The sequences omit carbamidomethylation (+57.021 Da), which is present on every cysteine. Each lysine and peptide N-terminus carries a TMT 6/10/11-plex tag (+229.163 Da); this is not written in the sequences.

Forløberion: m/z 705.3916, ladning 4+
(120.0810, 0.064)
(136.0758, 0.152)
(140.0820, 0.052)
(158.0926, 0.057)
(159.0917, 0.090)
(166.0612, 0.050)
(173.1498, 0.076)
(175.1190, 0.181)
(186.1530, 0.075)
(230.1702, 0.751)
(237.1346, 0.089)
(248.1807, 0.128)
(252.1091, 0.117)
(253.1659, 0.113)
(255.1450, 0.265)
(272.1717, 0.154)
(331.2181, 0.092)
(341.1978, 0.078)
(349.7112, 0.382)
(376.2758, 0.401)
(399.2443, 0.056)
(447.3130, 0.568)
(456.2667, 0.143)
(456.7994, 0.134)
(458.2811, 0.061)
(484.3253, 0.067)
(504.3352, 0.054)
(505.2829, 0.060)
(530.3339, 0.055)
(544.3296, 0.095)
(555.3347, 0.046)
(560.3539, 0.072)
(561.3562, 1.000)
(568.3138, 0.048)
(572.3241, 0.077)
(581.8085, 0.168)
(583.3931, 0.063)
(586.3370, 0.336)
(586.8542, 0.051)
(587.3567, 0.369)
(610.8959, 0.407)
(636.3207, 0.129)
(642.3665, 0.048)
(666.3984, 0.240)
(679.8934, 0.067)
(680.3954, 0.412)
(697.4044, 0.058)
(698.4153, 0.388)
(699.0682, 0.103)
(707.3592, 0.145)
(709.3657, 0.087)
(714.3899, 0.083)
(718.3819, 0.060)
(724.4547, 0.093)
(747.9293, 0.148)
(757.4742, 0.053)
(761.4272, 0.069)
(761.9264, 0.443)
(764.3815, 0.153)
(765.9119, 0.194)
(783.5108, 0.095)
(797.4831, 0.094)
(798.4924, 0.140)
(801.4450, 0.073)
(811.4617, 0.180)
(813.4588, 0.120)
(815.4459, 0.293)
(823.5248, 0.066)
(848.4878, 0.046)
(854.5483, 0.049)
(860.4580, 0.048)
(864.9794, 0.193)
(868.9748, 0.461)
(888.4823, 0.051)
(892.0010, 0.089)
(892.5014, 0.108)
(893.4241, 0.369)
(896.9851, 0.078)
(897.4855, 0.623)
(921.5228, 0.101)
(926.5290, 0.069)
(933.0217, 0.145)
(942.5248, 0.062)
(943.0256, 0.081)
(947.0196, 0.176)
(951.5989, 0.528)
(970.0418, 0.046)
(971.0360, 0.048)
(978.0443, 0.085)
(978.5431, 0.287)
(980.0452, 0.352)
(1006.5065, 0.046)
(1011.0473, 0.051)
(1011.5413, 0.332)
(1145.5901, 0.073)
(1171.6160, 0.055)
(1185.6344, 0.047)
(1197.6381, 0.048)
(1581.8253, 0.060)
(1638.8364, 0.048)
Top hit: PEVKFNWYVDGVEVHNAK
Confidence: firm, 99%
PTMs: only the fixed ones
Elemental formula: C123[13C]12H203N28[15N]3O34
Calculated mass: 2817.5422 Da
Precursor error: -1.8 ppm
Share of listed intensity explained: 50%
Bonds covered: 16 of 17
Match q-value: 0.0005
Cleavage: one end was not made by the enzyme
Peak assignments:
561.3562 y3
230.1702 intact tag
897.4855 b11^2
447.3130 y2
868.9748 b10^2
761.9264 b8^2
680.3954 b7^2
376.2758 y1
698.4153 y4
349.7112 y4^2
587.3567 b6^2
1011.5413 b13^2
811.4617 b9^2
947.0196 b12^2
136.0758 Y immonium
456.2667 b2
456.7994 b4^2
636.3207 y14^3
252.1091 int. HN
544.3296 y3-NH3
797.4831 y5
159.0917 W immonium
237.1346 int. VH
341.1978 y4-NH3^2
926.5290 y6
120.0810 F immonium
399.2443 y5^2
530.3339 b5^2
888.4823 b11-H2O^2
1197.6381 y9
860.4580 b10-NH3^2
555.3347 b3

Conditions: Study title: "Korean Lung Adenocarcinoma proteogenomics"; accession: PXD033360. Organism: Homo sapiens. Conditions of this sample: material: lung tissue; clinical group: never-smoker lung adenocarcinoma without EGFR or ALK alteration; extract: tryptic peptides, high-pH reversed-phase fraction, global proteome; fraction: 8. Peptides were produced with trypsin as the protease. MS/MS on Q Exactive, fragmentation by HCD.